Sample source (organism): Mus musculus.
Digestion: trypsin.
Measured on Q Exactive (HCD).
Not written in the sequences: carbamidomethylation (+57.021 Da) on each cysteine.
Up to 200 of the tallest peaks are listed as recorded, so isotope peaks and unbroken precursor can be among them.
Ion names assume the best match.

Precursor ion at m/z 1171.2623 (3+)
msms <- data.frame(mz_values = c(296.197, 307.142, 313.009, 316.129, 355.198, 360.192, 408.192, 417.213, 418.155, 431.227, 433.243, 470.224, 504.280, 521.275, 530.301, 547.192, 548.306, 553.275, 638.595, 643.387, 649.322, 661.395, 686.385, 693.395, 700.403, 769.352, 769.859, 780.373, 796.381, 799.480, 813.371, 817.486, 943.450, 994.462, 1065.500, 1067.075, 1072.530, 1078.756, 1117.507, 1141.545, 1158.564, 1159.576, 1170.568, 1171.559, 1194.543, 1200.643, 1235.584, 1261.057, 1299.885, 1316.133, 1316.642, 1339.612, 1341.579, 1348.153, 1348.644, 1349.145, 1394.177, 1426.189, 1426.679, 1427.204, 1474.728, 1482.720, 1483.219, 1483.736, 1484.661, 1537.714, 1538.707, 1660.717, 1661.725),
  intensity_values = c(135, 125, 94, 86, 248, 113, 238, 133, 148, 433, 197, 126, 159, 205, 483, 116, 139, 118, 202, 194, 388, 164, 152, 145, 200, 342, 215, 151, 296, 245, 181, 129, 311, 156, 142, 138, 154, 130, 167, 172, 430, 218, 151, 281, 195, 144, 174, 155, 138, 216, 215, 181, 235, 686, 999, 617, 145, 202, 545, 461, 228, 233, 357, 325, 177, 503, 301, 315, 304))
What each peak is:
mz,ion
307.142,y2
355.198,internal-PEK
408.192,y3
431.227,b4-H2O
521.275,y4
530.301,b5-H2O
548.306,b5
643.387,b6-H2O
649.322,y5
661.395,b6
693.395,internal-PEKPQI
700.403,b7-H2O
769.352,y13(2+)
769.859,y13(2+) 13C
780.373,y6
799.480,b8-H2O
817.486,b8
1065.500,y9
1194.543,y10
1316.133,y24-CH4SO(2+)
1316.642,y24-CH4SO(2+) 13C
1339.612,y24-NH3(2+)
1341.579,y11
1348.153,y24(2+)
1348.644,y24(2+) 13C
1349.145,y24(2+) 13C2
1394.177,y26-CH4SO(2+)
1426.189,y26(2+)
1426.679,y26(2+) 13C
1482.720,y27(2+)
1483.219,y27(2+) 13C
1537.714,y13
1538.707,y13 13C
Top candidate: AYLTVLGVPEKPQISGFSSPVM[+15.9949]EGDLMQLTCK (90%)
Modifications: oxidation on M22
Elemental formula: C155H251N37O49S3
Calculated monoisotopic mass: 3510.7449 Da
Error: +5.8 ppm
Matched intensity: 58%
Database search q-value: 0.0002
Source protein: Cell adhesion molecule 2 (Cadm2, Q8BLQ9)
Species: Mus musculus
Measured neutral mass: 3510.765 Da
Residues the ladder does not order: A1-V5, G7-V8, P9-S19, P20-V21, G24-L26, C31-K32